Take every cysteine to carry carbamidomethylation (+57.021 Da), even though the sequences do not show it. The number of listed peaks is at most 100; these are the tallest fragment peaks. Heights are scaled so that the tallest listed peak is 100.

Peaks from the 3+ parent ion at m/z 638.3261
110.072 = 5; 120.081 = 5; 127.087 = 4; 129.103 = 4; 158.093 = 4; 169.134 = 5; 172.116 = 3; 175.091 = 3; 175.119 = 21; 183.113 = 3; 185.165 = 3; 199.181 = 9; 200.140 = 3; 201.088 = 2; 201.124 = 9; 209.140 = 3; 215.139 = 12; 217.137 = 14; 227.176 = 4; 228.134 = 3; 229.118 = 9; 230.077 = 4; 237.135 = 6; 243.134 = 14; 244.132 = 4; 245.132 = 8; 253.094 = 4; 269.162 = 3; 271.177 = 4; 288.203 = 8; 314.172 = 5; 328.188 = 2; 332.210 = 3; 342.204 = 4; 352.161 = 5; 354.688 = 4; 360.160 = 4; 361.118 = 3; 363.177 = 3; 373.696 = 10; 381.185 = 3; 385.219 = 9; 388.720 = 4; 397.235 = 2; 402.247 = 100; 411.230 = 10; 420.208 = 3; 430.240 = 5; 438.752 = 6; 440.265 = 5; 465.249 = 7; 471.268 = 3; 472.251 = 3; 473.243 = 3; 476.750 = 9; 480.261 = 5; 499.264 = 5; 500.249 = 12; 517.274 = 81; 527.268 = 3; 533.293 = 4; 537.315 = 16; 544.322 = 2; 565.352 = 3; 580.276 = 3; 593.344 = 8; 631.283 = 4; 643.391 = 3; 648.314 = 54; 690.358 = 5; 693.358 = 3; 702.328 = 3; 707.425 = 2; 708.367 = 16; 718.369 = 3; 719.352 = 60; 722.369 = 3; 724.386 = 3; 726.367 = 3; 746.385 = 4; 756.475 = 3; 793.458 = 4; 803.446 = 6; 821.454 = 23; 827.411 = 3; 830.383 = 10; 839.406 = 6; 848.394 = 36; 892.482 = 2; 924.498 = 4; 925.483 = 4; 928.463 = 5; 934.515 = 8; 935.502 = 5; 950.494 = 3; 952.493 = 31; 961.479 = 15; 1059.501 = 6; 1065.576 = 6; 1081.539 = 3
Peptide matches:
1. KDHVLDLMLEAMN[Deamidated]NLR [0.98]
Modifications: deamidation on N13
Chemical formula: C81H137N23O26S2
Mass error: +0.9 ppm
Explained intensity: 79%
Bond coverage: 14 of 15
Organism: Homo sapiens
Precursor neutral mass: 1911.956 Da
Fragment ions: 110.072 (immonium H) | 158.093 (y(1)-NH3) | 175.119 (y(1)) | 200.140 (int(NL-CO)) | 201.088 (int(EA)) | 201.124 (int(LD-CO)) | 209.140 (int(HV-CO)) | 215.139 (int(LE-CO)) | 217.137 (int(LM-CO)) | 228.134 (int(NL)) | 229.118 (int(LD)) | 230.077 (int(N[Deamidated]N)) | 237.135 (int(HV)) | 243.134 (int(LE)) | 244.132 (b(2)) | 245.132 (int(LM)) | 253.094 (int(DH)) | 271.177 (y(2)-NH3) | 288.203 (y(2)) | 314.172 (int(LEA)) | 328.188 (int(VLD)) | 342.204 (int(LDL)) | 352.161 (int(DHV)) | 354.688 (b(6)^2) | 360.160 (int(DLM)) | 361.118 (int(MN[Deamidated]N)) | 363.177 (b(3)-H2O) | 381.185 (b(3)) | 385.219 (y(3)-NH3) | 402.247 (y(3)) | 411.230 (b(7)^2) | 465.249 (int(DHVL)) | 473.243 (int(LDLM)) | 476.750 (b(8)^2) | 480.261 (b(4)) | 499.264 (y(4)-H2O) | 500.249 (y(4)-NH3) | 517.274 (y(4)) | 533.293 (b(9)^2) | 593.344 (b(5)) | 631.283 (y(5)-NH3) | 648.314 (y(5)) | 690.358 (b(6)-H2O) | 702.328 (y(6)-NH3) | 708.367 (b(6)) | 719.352 (y(6)) | 793.458 (a(7)) | 803.446 (b(7)-H2O) | 821.454 (b(7)) | 830.383 (y(7)-H2O) | 848.394 (y(7)) | 924.498 (a(8)) | 952.493 (b(8)) | 961.479 (y(8)) | 1065.576 (b(9))

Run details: Source organism: Homo sapiens. The proteins had been digested by trypsin. The experiment used HCD for fragmentation.